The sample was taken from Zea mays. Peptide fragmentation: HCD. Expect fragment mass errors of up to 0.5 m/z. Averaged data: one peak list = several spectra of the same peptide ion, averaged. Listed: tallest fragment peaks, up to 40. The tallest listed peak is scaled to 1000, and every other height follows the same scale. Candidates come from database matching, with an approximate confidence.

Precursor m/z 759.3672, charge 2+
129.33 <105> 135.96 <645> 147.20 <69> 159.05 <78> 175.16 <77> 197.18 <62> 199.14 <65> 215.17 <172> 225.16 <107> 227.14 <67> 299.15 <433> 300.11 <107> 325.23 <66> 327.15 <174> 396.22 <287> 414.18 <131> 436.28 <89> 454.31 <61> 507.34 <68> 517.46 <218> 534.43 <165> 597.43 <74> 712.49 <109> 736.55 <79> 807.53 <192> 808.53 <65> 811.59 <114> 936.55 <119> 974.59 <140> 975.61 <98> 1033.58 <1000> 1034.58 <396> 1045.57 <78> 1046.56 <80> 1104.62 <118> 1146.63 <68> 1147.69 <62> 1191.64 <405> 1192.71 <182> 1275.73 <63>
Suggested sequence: YYSAPEASDIVFR (99%)
Mods: none | Elemental formula: C70H100N16O22 | Monoisotopic mass: 1516.7198 Da | Order taken from the database: S8-D9, I10-F12
Explained peaks: 175.16 = y1, 299.15 = a2, 327.15 = b2, 396.22 = b3-H2O, 414.18 = b3, 517.46 = y9 2+, 534.43 = y4, 736.55 = y6, 807.53 = y7, 808.53 = y7 iso1, 936.55 = y8, 1033.58 = y9, 1034.58 = y9 iso1, 1104.62 = y10, 1191.64 = y11, 1192.71 = y11 iso1